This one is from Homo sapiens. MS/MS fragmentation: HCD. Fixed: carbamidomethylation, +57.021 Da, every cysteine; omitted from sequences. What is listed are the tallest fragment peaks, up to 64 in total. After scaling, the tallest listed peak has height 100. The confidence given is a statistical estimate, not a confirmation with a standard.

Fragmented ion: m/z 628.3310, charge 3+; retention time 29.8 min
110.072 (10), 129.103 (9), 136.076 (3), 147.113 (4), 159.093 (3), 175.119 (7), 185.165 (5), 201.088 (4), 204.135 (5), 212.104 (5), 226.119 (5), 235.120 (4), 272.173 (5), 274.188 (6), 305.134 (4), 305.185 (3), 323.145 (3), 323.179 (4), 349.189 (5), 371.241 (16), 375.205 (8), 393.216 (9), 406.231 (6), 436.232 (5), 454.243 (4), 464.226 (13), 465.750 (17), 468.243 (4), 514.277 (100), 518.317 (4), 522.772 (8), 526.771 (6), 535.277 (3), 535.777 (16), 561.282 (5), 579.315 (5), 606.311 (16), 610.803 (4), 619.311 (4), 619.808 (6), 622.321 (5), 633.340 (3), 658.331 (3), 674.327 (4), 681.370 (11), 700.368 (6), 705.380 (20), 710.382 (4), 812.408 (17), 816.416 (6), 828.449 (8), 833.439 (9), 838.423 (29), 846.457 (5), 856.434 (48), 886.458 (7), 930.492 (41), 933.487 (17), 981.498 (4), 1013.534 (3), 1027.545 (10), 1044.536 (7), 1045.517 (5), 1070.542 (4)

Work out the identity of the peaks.
H immonium at 110.07 | y(1)-H2O at 129.10 | y(1) at 147.11 | internal AE at 201.09 | y(2) at 204.14 | b(3)-H2O at 212.10 | internal PQ at 226.12 | internal PH at 235.12 | y(3) at 305.19 | internal PPPT at 393.22 | y(4) at 406.23 | a(5) at 436.23 | b(5) at 464.23 | y(9)++ at 465.75 | b(10)-H2O++ at 468.24 | y(10)++ at 514.28 | y(5) at 535.28 | b(6) at 561.28 | y(6) at 606.31 | precursor-H2O+++ at 622.32 | b(7) at 658.33 | y(7) at 705.38 | y(14)++ at 710.38 | y(8)-NH3 at 816.42 | y(8) at 833.44 | b(9)-H2O at 838.42 | b(9) at 856.43 | y(9) at 930.49 | y(10) at 1027.55

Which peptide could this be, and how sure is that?
ASAPHPPPTPPQVAETTGK
Confidence in the match: 0.99
Not ruled out: none found

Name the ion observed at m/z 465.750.
That peak, m/z 465.750, is y(9)++: the last 9 residues (PQVAETTGK), charge 2+.

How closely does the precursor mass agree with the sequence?
theoretical_mz=628.3268; error=+6.7 ppm.

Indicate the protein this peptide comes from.
Cyclin-J-like protein (CCNJL, Q8IV13), residues 125 to 143.